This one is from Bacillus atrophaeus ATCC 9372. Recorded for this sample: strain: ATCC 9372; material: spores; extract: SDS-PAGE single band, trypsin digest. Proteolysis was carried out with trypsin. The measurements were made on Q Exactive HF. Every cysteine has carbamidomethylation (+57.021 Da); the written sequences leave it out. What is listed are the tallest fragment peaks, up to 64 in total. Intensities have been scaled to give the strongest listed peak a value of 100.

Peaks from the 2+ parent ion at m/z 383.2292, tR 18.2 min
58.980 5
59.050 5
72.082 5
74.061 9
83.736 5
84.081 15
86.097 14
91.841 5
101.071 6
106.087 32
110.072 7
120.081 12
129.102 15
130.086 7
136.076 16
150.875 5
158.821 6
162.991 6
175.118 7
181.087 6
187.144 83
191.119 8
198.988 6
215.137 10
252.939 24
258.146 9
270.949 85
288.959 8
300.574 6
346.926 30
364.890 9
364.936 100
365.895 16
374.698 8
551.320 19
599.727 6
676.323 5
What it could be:
- ITGLFSK, 60%
Neutral mass: 764.444 Da
What each peak is:
58.980 5 n/a
59.050 5 n/a
72.082 5 n/a
74.061 9 immonium T
83.736 5 n/a
84.081 15 immonium K-NH3
86.097 14 immonium L/I
91.841 5 n/a
101.071 6 n/a
106.087 32 n/a
110.072 7 n/a
120.081 12 immonium F
129.102 15 y1-H2O+
130.086 7 y1-NH3+
136.076 16 n/a
150.875 5 n/a
158.821 6 n/a
162.991 6 n/a
175.118 7 n/a
181.087 6 n/a
187.144 83 a2+
191.119 8 n/a
198.988 6 n/a
215.137 10 b2+
252.939 24 n/a
258.146 9 n/a
270.949 85 n/a
288.959 8 n/a
300.574 6 n/a
346.926 30 n/a
364.890 9 n/a
364.936 100 n/a
365.895 16 n/a
374.698 8 n/a
551.320 19 y5+
599.727 6 n/a
676.323 5 n/a